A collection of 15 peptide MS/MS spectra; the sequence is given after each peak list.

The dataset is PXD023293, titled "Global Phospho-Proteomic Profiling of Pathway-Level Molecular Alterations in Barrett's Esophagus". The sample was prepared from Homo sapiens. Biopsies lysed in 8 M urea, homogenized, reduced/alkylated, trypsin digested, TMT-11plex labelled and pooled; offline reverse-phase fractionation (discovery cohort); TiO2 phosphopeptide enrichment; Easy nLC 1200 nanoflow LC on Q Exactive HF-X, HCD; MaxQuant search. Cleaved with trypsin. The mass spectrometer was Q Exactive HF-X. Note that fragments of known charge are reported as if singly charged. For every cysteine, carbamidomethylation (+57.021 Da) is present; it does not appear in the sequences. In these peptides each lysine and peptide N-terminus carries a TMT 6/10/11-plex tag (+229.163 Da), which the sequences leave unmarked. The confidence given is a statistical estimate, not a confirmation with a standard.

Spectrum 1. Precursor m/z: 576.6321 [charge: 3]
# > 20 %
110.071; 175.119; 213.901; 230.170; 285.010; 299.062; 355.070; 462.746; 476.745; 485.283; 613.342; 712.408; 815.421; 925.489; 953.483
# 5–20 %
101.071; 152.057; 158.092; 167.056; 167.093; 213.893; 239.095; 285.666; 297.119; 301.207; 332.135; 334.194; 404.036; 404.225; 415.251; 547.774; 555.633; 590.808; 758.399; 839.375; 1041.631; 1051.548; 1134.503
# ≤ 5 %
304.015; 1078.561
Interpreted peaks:
175.12	y1 +R
301.21	b1 +A
415.25	b2 +N
758.40	b7
815.42	b8 +G
476.75	b9(2+) +H
1051.55	b10 +V
158.09	y1-NH3
485.28	y4-CH4SO
613.34	y5-CH4SO
712.41	y6-CH4SO
101.07	immonium Q
110.07	immonium H
230.17	cleaved tag
Suggested sequence: ANATGGGGHVQM(ox)VQR (confidence 0.99)
Modifications: oxidation on M12
Protein match: Polyunsaturated fatty acid 5-lipoxygenase (ALOX5, P09917)

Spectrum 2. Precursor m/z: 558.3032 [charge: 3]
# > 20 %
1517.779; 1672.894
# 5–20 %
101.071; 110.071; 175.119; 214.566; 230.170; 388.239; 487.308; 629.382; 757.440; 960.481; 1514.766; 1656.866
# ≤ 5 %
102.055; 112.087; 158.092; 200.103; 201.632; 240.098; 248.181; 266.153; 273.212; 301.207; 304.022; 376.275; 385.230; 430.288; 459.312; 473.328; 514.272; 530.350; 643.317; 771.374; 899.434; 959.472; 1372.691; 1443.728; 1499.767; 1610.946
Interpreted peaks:
175.12	y1 +R
201.63	y3(2+) +AR
266.15	y4(2+) +E
1372.69	y12
301.21	b1 +A
388.24	b2 +S
487.31	b3 +V
629.38	b5 +AA
757.44	b6 +Q
158.09	y1-NH3
385.23	y3-NH3
514.27	y4-NH3
643.32	y5-NH3
771.37	y6-NH3
899.43	y7-NH3
273.21	a1
459.31	a3
1672.89	p
101.07	immonium Q
102.06	immonium E
112.09	immonium R-NH3
230.17	cleaved tag
Suggested sequence: ASVAAQQQEEARR (confidence 0.99)
Modifications: only the fixed ones
Protein match: E3 ubiquitin-protein ligase ZNF598 (ZNF598, Q86UK7)

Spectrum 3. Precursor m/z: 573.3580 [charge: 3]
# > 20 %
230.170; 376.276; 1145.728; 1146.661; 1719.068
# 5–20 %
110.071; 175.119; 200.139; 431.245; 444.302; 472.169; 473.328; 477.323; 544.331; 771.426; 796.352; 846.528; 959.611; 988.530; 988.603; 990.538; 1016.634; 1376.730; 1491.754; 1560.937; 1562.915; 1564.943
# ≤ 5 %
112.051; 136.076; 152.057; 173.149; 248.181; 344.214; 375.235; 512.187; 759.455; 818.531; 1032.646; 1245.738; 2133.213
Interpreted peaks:
376.28	y1 +K
473.33	y2 +P
759.46	y6
846.53	b3 +MKQ
959.61	b4 +L
1016.63	b5 +G
1245.74	b8 +AGT
818.53	a3
230.17	cleaved tag
Suggested sequence: MKQLGAGTPK (confidence 0.99)
Modifications: only the fixed ones
Protein match: SEC14-like protein 2 (SEC14L2, O76054)

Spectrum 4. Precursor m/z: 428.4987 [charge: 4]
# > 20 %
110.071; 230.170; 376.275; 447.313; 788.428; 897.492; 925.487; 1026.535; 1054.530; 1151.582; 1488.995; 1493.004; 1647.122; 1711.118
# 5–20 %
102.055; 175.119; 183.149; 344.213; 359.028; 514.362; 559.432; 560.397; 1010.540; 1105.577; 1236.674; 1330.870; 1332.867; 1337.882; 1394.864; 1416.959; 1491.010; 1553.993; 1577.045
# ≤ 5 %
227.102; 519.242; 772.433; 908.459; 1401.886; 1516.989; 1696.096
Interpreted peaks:
376.28	y1 +K
447.31	y2 +A
560.40	y3 +L
519.24	b2 +EC
788.43	b4 +IR
925.49	b5 +H
1054.53	b6 +E
1151.58	b7 +P
908.46	b5-NH3
897.49	a5
1026.54	a6
227.10	int. EP
102.06	immonium E
110.07	immonium H
230.17	cleaved tag
Suggested sequence: ECIRHEPLAK (confidence 0.99)
Modifications: only the fixed ones

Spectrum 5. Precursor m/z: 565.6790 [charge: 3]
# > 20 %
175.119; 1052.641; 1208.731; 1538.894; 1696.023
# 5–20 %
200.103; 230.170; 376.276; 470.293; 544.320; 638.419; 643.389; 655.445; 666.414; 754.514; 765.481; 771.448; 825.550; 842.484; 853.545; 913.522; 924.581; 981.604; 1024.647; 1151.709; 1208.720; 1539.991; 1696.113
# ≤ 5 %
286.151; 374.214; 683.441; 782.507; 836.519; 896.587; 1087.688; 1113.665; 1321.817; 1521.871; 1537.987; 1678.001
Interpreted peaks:
175.12	y1 +R
374.21	y3 +AQ
544.32	y5 +GL
643.39	y6 +V
771.45	y8 +GA
842.48	y9 +A
913.52	y10 +A
1208.72	y13 +PVV
683.44	b4
782.51	b5 +V
853.55	b6 +A
924.58	b7 +A
981.60	b8 +G
1052.64	b9 +A
1151.71	b10 +V
1208.73	b11 +G
1321.82	b12 +L
286.15	y2-NH3
470.29	b2-NH3
666.41	b4-NH3
765.48	b5-NH3
836.52	b6-NH3
655.45	a4
754.51	a5
825.55	a6
896.59	a7
1024.65	a9
200.10	int. AQ
230.17	cleaved tag
Suggested sequence: TRPVVAAGAVGLAQR (confidence 0.99)
Modifications: only the fixed ones
Protein match: Medium-chain specific acyl-CoA dehydrogenase, mitochondrial (ACADM, P11310)

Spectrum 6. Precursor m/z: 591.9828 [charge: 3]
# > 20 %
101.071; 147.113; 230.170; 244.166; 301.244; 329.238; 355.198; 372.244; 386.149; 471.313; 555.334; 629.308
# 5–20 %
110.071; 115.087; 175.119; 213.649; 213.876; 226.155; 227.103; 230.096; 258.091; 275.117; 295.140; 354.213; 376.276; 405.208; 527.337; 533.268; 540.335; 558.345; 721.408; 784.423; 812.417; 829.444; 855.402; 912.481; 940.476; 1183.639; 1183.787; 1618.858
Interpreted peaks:
175.12	y1 +R
405.21	y3 +TE
533.27	y4 +Q
372.24	b2 +AA
471.31	b3 +V
558.35	b4 +S
540.34	b4-H2O
101.07	immonium Q
230.17	cleaved tag
Suggested sequence: AAVSQQGEQLQTER (confidence 0.90)
Modifications: only the fixed ones
Protein match: FYVE and coiled-coil domain-containing protein 1 (FYCO1, Q9BQS8)

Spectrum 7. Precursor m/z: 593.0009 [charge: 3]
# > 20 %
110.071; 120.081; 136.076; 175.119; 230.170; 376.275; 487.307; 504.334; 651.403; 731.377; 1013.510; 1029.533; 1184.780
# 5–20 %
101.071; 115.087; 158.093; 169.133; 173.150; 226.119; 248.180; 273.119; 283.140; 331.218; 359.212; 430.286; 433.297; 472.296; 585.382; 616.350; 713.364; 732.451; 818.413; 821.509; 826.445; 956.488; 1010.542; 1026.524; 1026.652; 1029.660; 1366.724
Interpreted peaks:
376.28	y1 +K
504.33	y2 +Q
651.40	y3 +F
821.51	y5 +GL
331.22	b1 +T
430.29	b2 +V
487.31	b3 +G
616.35	b4 +E
731.38	b5 +D
956.49	b7 +PQ
1013.51	b8 +G
713.36	b5-H2O
226.12	int. PQ
283.14	int. PQG
101.07	immonium Q
120.08	immonium F
230.17	cleaved tag
Suggested sequence: TVGEDPQGLFQK (confidence 0.99)
Modifications: only the fixed ones
Protein match: Polyunsaturated fatty acid lipoxygenase ALOX15 (ALOX15, P16050)

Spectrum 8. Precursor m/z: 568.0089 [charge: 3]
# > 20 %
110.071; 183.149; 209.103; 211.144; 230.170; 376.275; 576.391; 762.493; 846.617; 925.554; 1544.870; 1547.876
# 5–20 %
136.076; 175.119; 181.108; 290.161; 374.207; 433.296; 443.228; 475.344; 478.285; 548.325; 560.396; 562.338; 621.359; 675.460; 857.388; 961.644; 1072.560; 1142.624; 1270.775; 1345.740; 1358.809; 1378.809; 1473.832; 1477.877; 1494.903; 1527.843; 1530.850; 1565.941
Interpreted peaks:
376.28	y1 +K
560.40	y3 +AL
1358.81	y7
1142.62	b5
562.34	p-NH3(3+)
136.08	immonium Y
230.17	cleaved tag
Suggested sequence: NYKYDALK (confidence 0.90)
Modifications: only the fixed ones
Protein match: UPF0538 protein C2orf76 (C2orf76, Q3KRA6)

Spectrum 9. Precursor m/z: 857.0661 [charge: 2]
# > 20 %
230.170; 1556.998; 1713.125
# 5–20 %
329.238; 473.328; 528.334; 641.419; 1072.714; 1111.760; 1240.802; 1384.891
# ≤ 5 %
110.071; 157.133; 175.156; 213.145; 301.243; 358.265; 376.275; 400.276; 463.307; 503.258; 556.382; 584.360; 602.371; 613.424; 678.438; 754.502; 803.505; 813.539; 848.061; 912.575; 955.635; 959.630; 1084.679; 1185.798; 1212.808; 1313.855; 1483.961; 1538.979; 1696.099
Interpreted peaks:
376.28	y1 +K
473.33	y2 +P
602.37	y3 +E
959.63	y4 +K
1072.71	y5 +L
1185.80	y6 +I
1313.86	y7 +Q
1384.89	y8 +A
329.24	b1 +V
400.28	b2 +A
528.33	b3 +Q
641.42	b4 +I
754.50	b5 +L
1111.76	b6 +K
556.38	b6(2+)
1240.80	b7 +E
358.27	y1-H2O
584.36	y3-H2O
301.24	a1
613.42	a4
1212.81	a7
848.06	p-H2O(2+)
1713.13	p
230.17	cleaved tag
Suggested sequence: VAQILKEPK (confidence 0.99)
Modifications: only the fixed ones
Protein match: ATP synthase peripheral stalk subunit OSCP, mitochondrial (ATP5PO, P48047)

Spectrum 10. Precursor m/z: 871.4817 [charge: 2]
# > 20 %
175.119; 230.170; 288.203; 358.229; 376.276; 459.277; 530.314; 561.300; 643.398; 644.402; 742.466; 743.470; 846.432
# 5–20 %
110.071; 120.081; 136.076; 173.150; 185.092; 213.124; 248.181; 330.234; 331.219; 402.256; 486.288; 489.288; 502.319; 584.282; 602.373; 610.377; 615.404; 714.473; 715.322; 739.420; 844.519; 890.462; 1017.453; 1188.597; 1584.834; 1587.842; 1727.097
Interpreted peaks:
376.28	y1 +K
610.38	y3 +SF
739.42	y4 +E
331.22	b1 +T
402.26	b2 +A
489.29	b3 +S
602.37	b4 +L
890.46	b6 +CQ
120.08	immonium F
230.17	cleaved tag
Suggested sequence: TASLCQLESFK (confidence 0.90)
Modifications: only the fixed ones
Protein match: Tumor protein p63-regulated gene 1-like protein (TPRG1L, Q5T0D9)

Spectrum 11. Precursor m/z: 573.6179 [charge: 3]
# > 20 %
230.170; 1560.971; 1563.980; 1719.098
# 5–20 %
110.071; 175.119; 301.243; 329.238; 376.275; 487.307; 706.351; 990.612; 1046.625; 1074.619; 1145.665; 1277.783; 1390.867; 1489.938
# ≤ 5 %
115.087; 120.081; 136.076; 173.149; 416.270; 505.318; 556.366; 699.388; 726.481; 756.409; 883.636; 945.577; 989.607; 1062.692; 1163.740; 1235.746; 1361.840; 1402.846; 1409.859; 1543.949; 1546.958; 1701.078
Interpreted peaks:
175.12	y1 +R
706.35	y6
329.24	b1 +V
416.27	b2 +S
487.31	b3 +A
699.39	b5 +PD
756.41	b6 +G
301.24	a1
120.08	immonium F
230.17	cleaved tag
Suggested sequence: VSAPDGPCPTGFER (confidence 0.99)
Modifications: only the fixed ones
Protein match: Latent-transforming growth factor beta-binding protein 4 (LTBP4, Q8N2S1)

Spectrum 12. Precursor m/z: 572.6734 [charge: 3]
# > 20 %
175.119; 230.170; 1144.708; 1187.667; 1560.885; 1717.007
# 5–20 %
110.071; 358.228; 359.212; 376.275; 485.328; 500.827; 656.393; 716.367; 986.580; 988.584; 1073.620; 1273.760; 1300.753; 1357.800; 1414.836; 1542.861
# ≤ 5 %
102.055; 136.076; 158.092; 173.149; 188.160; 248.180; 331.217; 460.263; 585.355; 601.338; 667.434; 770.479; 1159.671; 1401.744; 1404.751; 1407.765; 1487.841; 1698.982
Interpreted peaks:
175.12	y1 +R
500.83	y6(2+)
1357.80	y9 +LED
359.21	b1 +E
601.34	b3 +LE
716.37	b4 +D
1073.62	b5 +K
1187.67	b6 +N
1300.75	b7 +I
158.09	y1-NH3
331.22	a1
1159.67	a6
102.06	immonium E
230.17	cleaved tag
Suggested sequence: ELEDKNILQR (confidence 0.99)
Modifications: only the fixed ones
Protein match: Phosphatase and actin regulator 2 (PHACTR2, O75167)

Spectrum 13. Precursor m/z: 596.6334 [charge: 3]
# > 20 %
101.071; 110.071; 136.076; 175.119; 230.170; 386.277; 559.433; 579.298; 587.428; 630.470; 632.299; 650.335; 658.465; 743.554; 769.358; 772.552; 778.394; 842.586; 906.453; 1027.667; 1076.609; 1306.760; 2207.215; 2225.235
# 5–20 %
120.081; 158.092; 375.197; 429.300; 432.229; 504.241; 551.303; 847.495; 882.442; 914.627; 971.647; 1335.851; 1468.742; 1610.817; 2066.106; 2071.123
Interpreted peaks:
175.12	y1 +R
375.20	y3 +AE
504.24	y4 +E
632.30	y5 +Q
769.36	y6 +H
882.44	y7 +L
432.23	b2 +DS
579.30	b3 +F
650.34	b4 +A
778.39	b5 +Q
906.45	b6 +Q
158.09	y1-NH3
551.30	a3
101.07	immonium Q
110.07	immonium H
120.08	immonium F
230.17	cleaved tag
Suggested sequence: DSFAQQLHQEAER (confidence 0.99)
Modifications: only the fixed ones
Protein match: Protein FAM83H (FAM83H, Q6ZRV2)

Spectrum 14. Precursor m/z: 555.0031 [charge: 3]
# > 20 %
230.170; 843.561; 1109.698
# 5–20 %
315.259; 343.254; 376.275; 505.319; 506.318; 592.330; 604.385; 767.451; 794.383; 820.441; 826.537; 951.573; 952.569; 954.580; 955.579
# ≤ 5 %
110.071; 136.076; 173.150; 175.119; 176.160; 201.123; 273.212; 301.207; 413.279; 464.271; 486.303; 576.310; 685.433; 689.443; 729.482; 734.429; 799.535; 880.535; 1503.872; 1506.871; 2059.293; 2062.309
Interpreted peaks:
376.28	y1 +K
843.56	y5
301.21	b1 +A
464.27	b2 +Y
592.33	b3 +Q
820.44	b5 +ID
729.48	y4-NH3
826.54	y5-NH3
413.28	y5-H2O(2+)
273.21	a1
136.08	immonium Y
230.17	cleaved tag
Suggested sequence: AYQIDPTLRK (confidence 0.99)
Modifications: only the fixed ones
Protein match: Activating signal cointegrator 1 complex subunit 3 (ASCC3, Q8N3C0)

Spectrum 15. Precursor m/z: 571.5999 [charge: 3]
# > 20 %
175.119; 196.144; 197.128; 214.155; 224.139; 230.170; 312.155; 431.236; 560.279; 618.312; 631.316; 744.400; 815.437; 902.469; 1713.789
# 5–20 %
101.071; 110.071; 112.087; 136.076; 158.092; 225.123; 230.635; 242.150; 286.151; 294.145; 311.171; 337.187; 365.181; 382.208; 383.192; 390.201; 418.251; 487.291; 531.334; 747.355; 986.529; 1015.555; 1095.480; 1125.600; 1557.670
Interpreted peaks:
175.12	y1 +R
230.64	y3(2+) +RE
1095.48	y8
390.20	b1 +C
618.31	b3 +LD
747.36	b4 +E
158.09	y1-NH3
286.15	y2-H2O
112.09	immonium R-NH3
136.08	immonium Y
230.17	cleaved tag
Suggested sequence: CLDENNYDRER (confidence 0.99)
Modifications: only the fixed ones
Protein match: Coiled-coil-helix-coiled-coil-helix domain-containing protein 7 (CHCHD7, Q9BUK0)